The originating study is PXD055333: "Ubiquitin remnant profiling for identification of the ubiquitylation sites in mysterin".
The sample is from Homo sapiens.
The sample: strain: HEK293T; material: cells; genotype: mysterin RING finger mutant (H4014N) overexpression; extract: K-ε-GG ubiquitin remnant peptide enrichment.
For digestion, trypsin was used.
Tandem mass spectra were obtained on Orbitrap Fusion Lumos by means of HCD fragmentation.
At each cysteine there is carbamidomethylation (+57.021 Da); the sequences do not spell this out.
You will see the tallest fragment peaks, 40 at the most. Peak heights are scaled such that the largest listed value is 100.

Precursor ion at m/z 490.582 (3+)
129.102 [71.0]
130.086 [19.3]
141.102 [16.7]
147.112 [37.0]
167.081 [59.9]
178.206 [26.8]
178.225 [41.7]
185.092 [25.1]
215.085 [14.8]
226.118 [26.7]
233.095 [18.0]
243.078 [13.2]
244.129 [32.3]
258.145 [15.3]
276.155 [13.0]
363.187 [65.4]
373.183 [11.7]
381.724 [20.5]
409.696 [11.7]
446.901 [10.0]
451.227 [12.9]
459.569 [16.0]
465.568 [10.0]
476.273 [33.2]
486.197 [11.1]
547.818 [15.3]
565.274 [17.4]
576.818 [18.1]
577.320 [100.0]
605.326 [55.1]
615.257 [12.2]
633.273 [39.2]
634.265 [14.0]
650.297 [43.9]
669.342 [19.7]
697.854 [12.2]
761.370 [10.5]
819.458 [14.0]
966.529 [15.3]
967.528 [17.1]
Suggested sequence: EMDKFK[GG]TLSEK
Confidence: secure, 99%
Next best: -
Mods: a diglycine remnant of ubiquitin on K6 | Elemental formula: C63H104N16O22S | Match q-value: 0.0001 | Source protein: DNA-dependent protein kinase catalytic subunit (PRKDC, P78527) | Measured neutral mass: 1468.724 Da
Interpreted peaks:
y1 +K 147.112
y2 +E 276.155
y3 +S 363.187
y4 +L 476.273
y5 +T 577.320
y6 +K[GG] 819.458
y7 +F 966.529
y8++ +K 547.818
y9++ +D 605.326
y1-H2O 129.102
y1-NH3 130.086
y2-H2O 258.145
b2-H2O 243.078
b4-H2O 486.197
b5-H2O 633.273
b5-NH3 634.265
a2 233.095
int(DK) 244.129
y7 isotope 967.528